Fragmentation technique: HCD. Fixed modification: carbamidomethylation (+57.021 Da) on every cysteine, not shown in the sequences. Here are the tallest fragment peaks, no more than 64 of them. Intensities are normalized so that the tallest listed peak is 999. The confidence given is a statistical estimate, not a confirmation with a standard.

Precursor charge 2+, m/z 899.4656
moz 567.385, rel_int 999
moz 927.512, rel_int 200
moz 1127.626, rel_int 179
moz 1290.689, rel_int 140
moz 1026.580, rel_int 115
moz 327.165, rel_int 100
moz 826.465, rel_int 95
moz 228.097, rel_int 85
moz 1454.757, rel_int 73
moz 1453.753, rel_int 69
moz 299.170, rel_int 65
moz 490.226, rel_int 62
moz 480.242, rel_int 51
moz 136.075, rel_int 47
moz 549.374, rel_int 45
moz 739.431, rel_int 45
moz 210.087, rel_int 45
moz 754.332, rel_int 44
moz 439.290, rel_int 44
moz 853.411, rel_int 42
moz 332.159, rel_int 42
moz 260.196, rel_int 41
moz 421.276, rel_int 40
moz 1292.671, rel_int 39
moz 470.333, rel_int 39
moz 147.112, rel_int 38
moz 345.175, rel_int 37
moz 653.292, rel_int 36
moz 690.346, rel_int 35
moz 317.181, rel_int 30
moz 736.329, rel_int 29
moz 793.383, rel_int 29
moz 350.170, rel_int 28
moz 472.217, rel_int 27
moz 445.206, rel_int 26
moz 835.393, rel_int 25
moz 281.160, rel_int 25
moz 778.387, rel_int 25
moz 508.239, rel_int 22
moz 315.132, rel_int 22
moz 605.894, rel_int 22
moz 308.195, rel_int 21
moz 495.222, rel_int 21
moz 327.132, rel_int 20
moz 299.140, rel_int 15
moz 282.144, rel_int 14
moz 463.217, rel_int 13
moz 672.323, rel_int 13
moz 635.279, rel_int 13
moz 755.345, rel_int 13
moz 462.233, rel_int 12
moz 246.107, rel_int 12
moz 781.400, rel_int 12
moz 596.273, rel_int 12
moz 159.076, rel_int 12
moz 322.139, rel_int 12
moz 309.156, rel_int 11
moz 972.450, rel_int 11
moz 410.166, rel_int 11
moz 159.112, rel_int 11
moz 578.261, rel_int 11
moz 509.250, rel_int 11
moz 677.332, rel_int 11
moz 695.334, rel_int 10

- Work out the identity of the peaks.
  147.112 y1
260.196 y2
470.333 y4
567.385 y5
739.431 y7
826.465 y8
927.512 y9
1026.580 y10
1127.626 y11
1290.689 y12
1453.753 y13
159.076 b2
246.107 b3
345.175 b4
508.239 b5
228.097 b3-18
327.165 b4-18
490.226 b5-18
653.292 b6-18
754.332 b7-18
853.411 b8-18
317.181 a4
480.242 a5
299.140 internal YY-28
308.195 internal PPL
327.132 internal YY
332.159 internal SVY-18
350.170 internal SVY
421.276 internal PPLL
136.075 immonium Y
1454.757 y13 isotope

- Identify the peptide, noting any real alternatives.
  GTSVYYTVTSGDPPLLK (confidence 99%)

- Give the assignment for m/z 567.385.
  The annotation at m/z 567.385 is y5, which stands for the last 5 residues (PPLLK), charge 1+.

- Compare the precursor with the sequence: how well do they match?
  Using the theoretical m/z of 899.4671, one obtains an error of -1.7 ppm.

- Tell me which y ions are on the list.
  y1, y2, y4, y5, y7, y8, y9, y10, y11, y12 and y13.